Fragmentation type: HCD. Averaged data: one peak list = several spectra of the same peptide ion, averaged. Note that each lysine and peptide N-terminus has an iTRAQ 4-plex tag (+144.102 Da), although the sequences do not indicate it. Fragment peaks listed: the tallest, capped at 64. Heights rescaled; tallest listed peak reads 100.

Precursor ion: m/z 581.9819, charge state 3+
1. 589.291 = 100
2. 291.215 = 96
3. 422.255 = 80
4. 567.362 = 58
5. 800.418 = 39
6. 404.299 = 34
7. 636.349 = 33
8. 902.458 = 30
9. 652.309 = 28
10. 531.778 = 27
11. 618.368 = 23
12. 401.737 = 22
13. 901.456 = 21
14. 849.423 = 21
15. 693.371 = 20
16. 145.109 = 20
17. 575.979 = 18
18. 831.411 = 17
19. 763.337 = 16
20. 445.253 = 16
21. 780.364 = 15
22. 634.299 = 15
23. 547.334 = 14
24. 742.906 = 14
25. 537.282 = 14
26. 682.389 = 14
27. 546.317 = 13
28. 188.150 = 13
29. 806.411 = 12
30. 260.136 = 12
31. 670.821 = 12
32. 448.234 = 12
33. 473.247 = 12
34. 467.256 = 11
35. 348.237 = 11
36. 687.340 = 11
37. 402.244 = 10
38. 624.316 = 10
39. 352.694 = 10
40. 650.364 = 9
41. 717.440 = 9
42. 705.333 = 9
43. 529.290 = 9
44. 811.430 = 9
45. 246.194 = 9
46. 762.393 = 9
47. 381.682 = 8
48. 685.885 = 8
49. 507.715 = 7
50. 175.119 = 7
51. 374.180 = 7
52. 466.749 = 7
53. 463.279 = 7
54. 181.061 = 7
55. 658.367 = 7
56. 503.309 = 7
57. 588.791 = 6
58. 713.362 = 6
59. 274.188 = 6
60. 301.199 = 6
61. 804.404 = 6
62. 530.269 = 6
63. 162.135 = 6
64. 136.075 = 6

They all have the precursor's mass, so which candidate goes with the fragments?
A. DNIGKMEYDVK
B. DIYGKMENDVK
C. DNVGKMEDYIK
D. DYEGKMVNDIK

Option C: DNVGKMEDYIK.

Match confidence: 0.99
Peak assignments: immonium Y (136.075) | intact tag (145.109) | b1 (260.136) | y1-NH3 (274.188) | y1 (291.215) | b2 (374.180) | b5 2+ (401.737) | b5 2+ 13C (402.244) | y2 (404.299) | a3 (445.253) | b6 2+ (467.256) | b3 (473.247) | b4 (530.269) | b7 2+ (531.778) | y3 (567.362) | prec-H2O 3+ (575.979) | b8 2+ (589.291) | y8 2+ (636.349) | b9 2+ (670.821) | y4 (682.389) | y9 2+ (685.885) | y10 2+ (742.906) | y5 (811.430)